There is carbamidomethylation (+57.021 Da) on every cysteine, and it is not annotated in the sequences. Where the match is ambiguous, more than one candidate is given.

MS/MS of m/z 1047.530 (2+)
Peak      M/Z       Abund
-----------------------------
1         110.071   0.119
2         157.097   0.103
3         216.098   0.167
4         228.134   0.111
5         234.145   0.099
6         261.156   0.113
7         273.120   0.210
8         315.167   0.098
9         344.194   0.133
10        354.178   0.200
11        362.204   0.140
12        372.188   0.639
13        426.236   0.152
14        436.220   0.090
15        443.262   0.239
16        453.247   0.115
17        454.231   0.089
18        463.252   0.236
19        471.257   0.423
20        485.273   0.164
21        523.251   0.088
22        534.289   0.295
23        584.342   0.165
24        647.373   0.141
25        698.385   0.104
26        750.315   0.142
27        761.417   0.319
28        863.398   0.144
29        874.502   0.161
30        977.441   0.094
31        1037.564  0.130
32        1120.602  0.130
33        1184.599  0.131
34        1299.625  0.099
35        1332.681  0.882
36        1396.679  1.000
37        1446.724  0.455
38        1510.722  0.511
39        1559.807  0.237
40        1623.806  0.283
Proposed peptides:
#1 VGSQVINPDM[Oxidation]YLNLATGASK [99%]
Mods: oxidation on M10; Chemical formula: C90H148N24O31S; Monoisotopic mass: 2093.0463 Da; Explained intensity: 89%; Backbone bonds with an ion: 15 of 19
Fragment assignments: 1396.68 (y13), 1332.68 (y13-CH4SO), 372.19 (b4), 1510.72 (y14), 1446.72 (y14-CH4SO), 471.26 (b5), 761.42 (y8), 534.29 (y6), 1623.81 (y15), 443.26 (a5), 1559.81 (y15-CH4SO), 463.25 (y5), 273.12 (int(GSQ)), 354.18 (b4-H2O), 216.10 (int(SQ)), 584.34 (b6), 874.50 (y9), 750.32 (int(PDM[Oxidation]YLN)), 647.37 (y7), 362.20 (y4), 344.19 (y4-H2O), 1184.60 (y11), 1120.60 (y11-CH4SO), 1037.56 (y10), 453.25 (b5-H2O), 228.13 (int(QV)), 698.39 (b7), 157.10 (b2), 1299.63 (y12), 234.15 (y2), 315.17 (int(SQV)), 454.23 (b5-NH3)

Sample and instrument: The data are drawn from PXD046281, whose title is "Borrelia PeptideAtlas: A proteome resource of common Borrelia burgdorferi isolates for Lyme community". The sample analysed here came from Borreliella burgdorferi. The sample: run type: fraction series; strain: B31-5A4; extract: total proteome, high pH reversed-phase fractionation; fraction: fraction 9.